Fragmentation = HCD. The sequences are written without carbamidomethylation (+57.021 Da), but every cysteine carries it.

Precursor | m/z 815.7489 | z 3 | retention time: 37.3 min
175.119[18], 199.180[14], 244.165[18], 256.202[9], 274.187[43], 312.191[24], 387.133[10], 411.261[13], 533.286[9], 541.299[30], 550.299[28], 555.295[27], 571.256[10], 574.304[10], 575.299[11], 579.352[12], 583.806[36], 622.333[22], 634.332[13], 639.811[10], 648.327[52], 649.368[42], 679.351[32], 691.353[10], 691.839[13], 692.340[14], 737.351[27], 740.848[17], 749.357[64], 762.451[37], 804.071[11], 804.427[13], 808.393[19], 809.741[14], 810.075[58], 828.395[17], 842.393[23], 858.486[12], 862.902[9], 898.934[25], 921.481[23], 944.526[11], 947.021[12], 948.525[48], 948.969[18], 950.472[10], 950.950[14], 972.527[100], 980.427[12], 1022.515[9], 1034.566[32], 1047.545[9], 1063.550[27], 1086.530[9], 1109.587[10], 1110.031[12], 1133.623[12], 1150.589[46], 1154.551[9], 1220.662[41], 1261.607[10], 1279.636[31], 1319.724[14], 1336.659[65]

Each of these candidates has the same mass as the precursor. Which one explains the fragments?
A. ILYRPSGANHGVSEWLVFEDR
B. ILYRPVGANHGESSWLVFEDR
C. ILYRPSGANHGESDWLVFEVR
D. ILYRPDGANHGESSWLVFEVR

C, ILYRPSGANHGESDWLVFEVR.

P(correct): 99%
Peak identities: {"b9": 972.527, "y11": 1336.659, "b14(2+)": 749.357, "precursor-17(3+)": 810.075, "b12(2+)": 648.327, "y7": 948.525, "y9": 1150.589, "y2": 274.187, "y5": 649.368, "y6": 762.451, "b11(2+)": 583.806, "y10": 1279.636, "y4": 550.299, "y12(2+)": 737.351, "y8": 1063.550, "b10(2+)": 555.295, "b16(2+)": 898.934, "b15(2+)": 842.393, "y1": 175.119, "b14-17(2+)": 740.848, "a2": 199.180, "precursor-18(3+)": 809.741, "b13(2+) M+1": 692.340, "b13(2+)": 691.839, "b8": 858.486, "y19(2+)": 1110.031, "a9": 944.526, "b11-17(2+)": 575.299, "b10": 1109.587, "y10-18": 1261.607, "b12-17(2+)": 639.811, "b19(2+)": 1086.530}